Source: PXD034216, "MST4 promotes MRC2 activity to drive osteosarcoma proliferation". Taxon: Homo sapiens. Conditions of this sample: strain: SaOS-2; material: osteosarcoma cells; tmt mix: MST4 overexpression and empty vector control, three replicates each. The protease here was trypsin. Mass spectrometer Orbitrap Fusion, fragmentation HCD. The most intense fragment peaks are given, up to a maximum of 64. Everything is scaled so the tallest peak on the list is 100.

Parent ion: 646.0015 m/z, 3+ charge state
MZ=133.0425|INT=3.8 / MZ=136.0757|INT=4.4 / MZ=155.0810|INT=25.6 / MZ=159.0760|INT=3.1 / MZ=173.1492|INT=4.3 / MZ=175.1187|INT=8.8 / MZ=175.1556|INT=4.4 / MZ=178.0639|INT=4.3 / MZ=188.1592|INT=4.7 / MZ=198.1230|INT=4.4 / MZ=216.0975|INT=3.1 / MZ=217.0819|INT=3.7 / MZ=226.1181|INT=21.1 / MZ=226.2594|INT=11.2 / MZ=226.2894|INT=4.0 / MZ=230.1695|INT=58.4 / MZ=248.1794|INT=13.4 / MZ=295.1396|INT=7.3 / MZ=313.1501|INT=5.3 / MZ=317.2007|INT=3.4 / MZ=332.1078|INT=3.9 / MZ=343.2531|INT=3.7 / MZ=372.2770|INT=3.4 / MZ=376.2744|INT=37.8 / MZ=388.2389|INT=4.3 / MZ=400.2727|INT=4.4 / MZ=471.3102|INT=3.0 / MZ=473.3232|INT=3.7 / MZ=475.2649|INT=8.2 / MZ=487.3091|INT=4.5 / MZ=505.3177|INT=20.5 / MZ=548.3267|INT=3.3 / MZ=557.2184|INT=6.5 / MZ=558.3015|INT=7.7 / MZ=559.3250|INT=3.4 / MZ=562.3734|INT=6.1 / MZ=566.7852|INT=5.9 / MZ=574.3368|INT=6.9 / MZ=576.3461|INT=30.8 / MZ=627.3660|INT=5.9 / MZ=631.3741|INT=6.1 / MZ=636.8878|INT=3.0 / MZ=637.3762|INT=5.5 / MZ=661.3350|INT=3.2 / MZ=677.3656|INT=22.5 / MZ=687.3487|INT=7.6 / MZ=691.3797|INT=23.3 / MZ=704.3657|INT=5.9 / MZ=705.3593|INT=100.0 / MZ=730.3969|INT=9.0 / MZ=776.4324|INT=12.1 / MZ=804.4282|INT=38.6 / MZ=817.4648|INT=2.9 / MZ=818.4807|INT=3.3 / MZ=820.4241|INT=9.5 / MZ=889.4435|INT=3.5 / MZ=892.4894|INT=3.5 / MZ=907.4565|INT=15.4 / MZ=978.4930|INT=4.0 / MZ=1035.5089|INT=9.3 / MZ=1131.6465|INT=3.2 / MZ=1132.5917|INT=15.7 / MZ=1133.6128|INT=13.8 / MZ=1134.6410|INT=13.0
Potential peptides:
#1 (+229.16)-SASTEVPGASEDAEK(+229.16): 99%
Mods: a TMT 6/10/11-plex tag on the N-terminus and a TMT 6/10/11-plex tag on K15
Precursor error: -0.6 ppm
Backbone bonds with an ion: 13 of 14
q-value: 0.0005
Taxon: Homo sapiens
Order not shown by the fragments: T4-E5
What each peak is:
m/z 376.2744: y1
m/z 505.3177: y2
m/z 576.3461: y3
m/z 691.3797: y4
m/z 820.4241: y5
m/z 907.4565: y6
m/z 978.4930: y7
m/z 1035.5089: y8
m/z 566.7852: y9(2+)
m/z 317.2007: b1
m/z 388.2389: b2
m/z 475.2649: b3
m/z 705.3593: b5
m/z 804.4282: b6
m/z 487.3091: y2-H2O
m/z 559.3250: y3-NH3
m/z 889.4435: y6-H2O
m/z 558.3015: b4-H2O
m/z 687.3487: b5-H2O
m/z 677.3656: a5
m/z 776.4324: a6
m/z 155.0810: int PG
m/z 159.0760: int AS
m/z 216.0975: int GAS
m/z 217.0819: int SE
m/z 226.1181: int PGA
m/z 313.1501: int PGAS
m/z 332.1078: int SED
m/z 557.2184: int PGASED
m/z 230.1695: cleaved tag